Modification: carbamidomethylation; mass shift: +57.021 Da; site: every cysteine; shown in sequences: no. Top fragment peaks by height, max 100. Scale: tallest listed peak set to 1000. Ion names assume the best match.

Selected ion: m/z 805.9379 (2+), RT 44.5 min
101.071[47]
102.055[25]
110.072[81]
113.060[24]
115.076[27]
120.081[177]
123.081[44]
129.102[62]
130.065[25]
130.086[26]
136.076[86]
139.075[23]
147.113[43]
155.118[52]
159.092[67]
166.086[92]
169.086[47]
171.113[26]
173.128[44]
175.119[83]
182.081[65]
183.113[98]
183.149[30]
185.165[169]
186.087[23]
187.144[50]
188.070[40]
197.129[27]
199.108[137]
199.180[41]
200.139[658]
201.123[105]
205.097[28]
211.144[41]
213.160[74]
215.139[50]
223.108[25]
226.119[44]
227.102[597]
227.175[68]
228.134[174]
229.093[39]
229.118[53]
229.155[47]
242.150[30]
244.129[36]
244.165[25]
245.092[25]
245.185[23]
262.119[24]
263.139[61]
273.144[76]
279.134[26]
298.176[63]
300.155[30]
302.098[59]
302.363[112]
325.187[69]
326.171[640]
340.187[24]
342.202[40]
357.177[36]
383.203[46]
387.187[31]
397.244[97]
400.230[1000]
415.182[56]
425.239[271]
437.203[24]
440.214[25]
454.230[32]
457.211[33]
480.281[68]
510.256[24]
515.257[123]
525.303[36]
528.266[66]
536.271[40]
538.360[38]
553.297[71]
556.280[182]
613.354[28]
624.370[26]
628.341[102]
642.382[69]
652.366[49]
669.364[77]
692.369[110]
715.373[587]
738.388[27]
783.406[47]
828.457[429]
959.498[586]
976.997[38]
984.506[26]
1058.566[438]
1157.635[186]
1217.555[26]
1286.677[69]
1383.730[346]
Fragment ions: y1+ 175.119, y3+ 400.230, y4+ 515.257, y5+ 628.341, y6+ 715.373, y7+ 828.457, y8+ 959.498, y9+ 1058.566, y10+ 1157.635, y11+ 1286.677, y12+ 1383.730, y12++ 692.369, b2+ 228.134, b3+ 325.187, b4+ 454.230, b5+ 553.297, b6+ 652.366, b7+ 783.406, y3-NH3+ 383.203, b4-NH3+ 437.203, b5-NH3+ 536.271, a2+ 200.139, a5+ 525.303, a6+ 624.370, int. IS-CO 173.128, int. IS-H2O 183.113, int. LP-CO 183.149, int. PQ(+0.98)-CO 199.108, int. IS 201.123, int. LP 211.144, int. PQ 226.119, int. PQ(+0.98) 227.102, int. Q(+0.98)V 229.118, int. PQ(+0.98)V 326.171, int. LPQ(+0.98) 340.187, int. PQ(+0.98)VV 425.239, int. PQ(+0.98)VVM 556.280, int. PQ(+0.98)VVMI 669.364, imm. Q 101.071
Leading candidate: NLPQ(+0.98)VVMISIDPQR [90%]
Mods: deamidation on Q4 | Chemical formula: C70H119N19O22S | Theoretical neutral mass: 1609.8498 Da | Precursor error: +7.1 ppm | Matched intensity: 72% | Cleavages seen: 11 of 13 | Precursor neutral mass: 1609.861 Da

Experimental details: Species of origin: Legionella pneumophila. For digestion, trypsin was used. Instrument: Q Exactive; fragmentation: HCD.